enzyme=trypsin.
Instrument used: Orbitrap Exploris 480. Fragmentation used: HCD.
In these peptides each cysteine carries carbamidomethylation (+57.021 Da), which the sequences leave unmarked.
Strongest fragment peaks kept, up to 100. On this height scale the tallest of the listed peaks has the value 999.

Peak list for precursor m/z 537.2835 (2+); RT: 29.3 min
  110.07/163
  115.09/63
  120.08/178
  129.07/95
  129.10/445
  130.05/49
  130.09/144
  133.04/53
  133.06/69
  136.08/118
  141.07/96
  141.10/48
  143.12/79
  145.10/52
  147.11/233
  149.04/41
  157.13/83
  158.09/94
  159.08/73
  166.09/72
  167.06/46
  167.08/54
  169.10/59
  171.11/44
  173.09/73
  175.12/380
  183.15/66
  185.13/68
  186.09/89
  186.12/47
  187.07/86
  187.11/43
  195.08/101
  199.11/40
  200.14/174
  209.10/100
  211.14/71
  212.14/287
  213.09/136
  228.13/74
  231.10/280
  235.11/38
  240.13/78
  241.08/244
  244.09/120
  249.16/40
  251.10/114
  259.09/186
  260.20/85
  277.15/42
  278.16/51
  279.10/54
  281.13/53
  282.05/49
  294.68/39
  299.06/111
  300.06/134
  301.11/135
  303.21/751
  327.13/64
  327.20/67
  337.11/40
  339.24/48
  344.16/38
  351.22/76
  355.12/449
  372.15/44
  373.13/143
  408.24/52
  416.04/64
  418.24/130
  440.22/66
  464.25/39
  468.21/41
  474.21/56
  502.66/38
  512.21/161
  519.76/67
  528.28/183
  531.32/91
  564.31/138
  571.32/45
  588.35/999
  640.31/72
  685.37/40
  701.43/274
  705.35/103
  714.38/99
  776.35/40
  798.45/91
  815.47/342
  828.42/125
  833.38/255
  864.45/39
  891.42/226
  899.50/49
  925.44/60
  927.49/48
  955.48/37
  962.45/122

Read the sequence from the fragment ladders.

Charge 2+ and m/z 537.2835 put the neutral mass of the precursor at 1072.552 Da.

For the y series, read from the C-terminus and start from water plus a proton (19.018):
y1 175.12: +156.10 = R
y2 303.21: +128.09 = K
y3 418.24: +115.03 = D
y4 531.32: +113.08 = L/I
y5 588.35: +57.03 = G
y6 701.43: +113.08 = L/I
y7 815.47: +114.04 = N
MH+ - last y ion: 258.09 = a mass that would fit E + E

b series | from N-terminus | start H+ (1.007):
b2 259.09: +258.08 = a mass that would fit E + E
b3 373.13: +114.04 = N

These singly charged ions give only part of the sequence: (258.08 Da)NLGLDKR. L = Leu or Ile.

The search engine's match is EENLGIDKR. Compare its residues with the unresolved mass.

Gap 258.08 -> EE (258.085)
Total: 1072.551 Da calculated, 1072.552 Da from the precursor.

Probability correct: 99%
Identified fragments: 175.12 [y1] | 303.21 [y2] | 418.24 [y3] | 531.32 [y4] | 588.35 [y5] | 294.68 [y5^2] | 701.43 [y6] | 351.22 [y6^2] | 815.47 [y7] | 408.24 [y7^2] | 259.09 [b2] | 373.13 [b3] | 158.09 [y1-NH3] | 571.32 [y5-NH3] | 798.45 [y7-NH3] | 927.49 [y8-NH3] | 464.25 [y8-NH3^2] | 241.08 [b2-H2O] | 355.12 [b3-H2O] | 468.21 [b4-H2O] | 231.10 [a2] | 528.28 [precursor-H2O^2] | 143.12 [internal LG-CO] | 171.11 [internal LG] | 200.14 [internal NL-CO] | 228.13 [internal NL] | 244.09 [internal EN]